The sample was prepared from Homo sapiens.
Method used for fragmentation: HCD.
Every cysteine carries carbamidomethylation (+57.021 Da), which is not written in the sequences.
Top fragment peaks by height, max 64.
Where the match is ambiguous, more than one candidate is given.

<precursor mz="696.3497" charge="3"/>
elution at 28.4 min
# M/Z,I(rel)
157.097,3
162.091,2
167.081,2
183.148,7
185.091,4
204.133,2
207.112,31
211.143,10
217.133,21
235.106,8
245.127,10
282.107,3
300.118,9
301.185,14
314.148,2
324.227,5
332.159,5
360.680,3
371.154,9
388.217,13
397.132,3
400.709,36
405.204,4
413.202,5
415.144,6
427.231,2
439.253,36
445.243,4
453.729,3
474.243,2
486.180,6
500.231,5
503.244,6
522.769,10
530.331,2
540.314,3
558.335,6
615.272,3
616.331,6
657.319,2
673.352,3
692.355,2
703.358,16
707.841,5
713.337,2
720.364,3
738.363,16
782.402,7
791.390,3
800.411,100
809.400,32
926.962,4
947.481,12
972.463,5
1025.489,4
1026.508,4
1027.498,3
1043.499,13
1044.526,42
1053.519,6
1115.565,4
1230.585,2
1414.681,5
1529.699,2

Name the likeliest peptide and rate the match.
  SFPLLDPSDAPFPSLDSPGK (prob. 99%)

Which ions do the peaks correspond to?
204.133 y2, 301.185 y3, 388.217 y4, 503.244 y5, 616.331 y6, 703.358 y7, 800.411 y8, 400.709 y8++, 947.481 y9, 474.243 y9++, 1044.526 y10, 522.769 y10++, 1115.565 y11, 1230.585 y12, 1414.681 y14, 707.841 y14++, 1529.699 y15, 926.962 y18++, 235.106 b2, 332.159 b3, 445.243 b4, 673.352 b6, 972.463 b9, 1043.499 b10, 782.402 y8-H2O, 1027.498 y10-NH3, 314.148 b3-H2O, 427.231 b4-H2O, 540.314 b5-H2O, 1025.489 b10-H2O, 207.112 a2, 157.097 int. PS-CO, 167.081 int. PS-H2O, 183.148 int. PL-CO, 185.091 int. PS, 211.143 int. PL, 217.133 int. FP-CO, 245.127 int. FP, 282.107 int. DPS-H2O, 300.118 int. DPS, 324.227 int. PLL, 371.154 int. PSDA, 413.202 int. LDPS, 415.144 int. DPSD, 439.253 int. PLLD, 500.231 int. PSLDS, 615.272 int. PSDAPF, 657.319 int. PFPSLD